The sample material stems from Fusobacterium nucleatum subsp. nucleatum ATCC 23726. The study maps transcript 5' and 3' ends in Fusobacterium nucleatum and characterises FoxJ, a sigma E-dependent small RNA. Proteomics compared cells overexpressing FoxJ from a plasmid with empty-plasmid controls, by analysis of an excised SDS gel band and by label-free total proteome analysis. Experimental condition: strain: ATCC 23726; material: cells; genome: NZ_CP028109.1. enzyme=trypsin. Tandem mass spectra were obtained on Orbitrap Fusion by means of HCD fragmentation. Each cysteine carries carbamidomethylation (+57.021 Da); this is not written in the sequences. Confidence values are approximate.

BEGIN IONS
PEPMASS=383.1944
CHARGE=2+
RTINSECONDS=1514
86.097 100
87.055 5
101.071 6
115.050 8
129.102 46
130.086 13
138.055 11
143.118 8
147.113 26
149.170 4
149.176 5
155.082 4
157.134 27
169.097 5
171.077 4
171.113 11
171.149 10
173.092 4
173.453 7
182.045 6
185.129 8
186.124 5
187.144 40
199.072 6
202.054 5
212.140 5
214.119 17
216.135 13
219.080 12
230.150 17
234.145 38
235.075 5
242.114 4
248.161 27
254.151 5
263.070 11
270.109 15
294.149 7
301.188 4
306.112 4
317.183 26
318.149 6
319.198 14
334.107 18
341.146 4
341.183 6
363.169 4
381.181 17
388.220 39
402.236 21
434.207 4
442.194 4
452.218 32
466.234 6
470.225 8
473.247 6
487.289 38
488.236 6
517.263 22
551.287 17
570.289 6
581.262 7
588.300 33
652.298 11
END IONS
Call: LADM(ox)ATK
Conf.: secure, 99%
Formula: C31H56N8O12S
Matched intensity: 44%
Bonds covered: 6 of 6
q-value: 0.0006
Precursor neutral mass: 764.374 Da
Order taken from the database: none
Ions assigned: 86.097 [imm. L/I]; 129.102 [y(1)-H2O]; 130.086 [y(1)-NH3]; 147.113 [y(1)]; 157.134 [a(2)]; 185.129 [b(2)]; 230.150 [y(2)-H2O]; 248.161 [y(2)]; 301.188 [y(3)-H2O]; 319.198 [y(3)]; 334.107 [internal-ADM(ox)]; 402.236 [y(4)-CH4SO]; 466.234 [y(4)]; 517.263 [y(5)-CH4SO]; 581.262 [y(5)]; 588.300 [y(6)-CH4SO]; 652.298 [y(6)]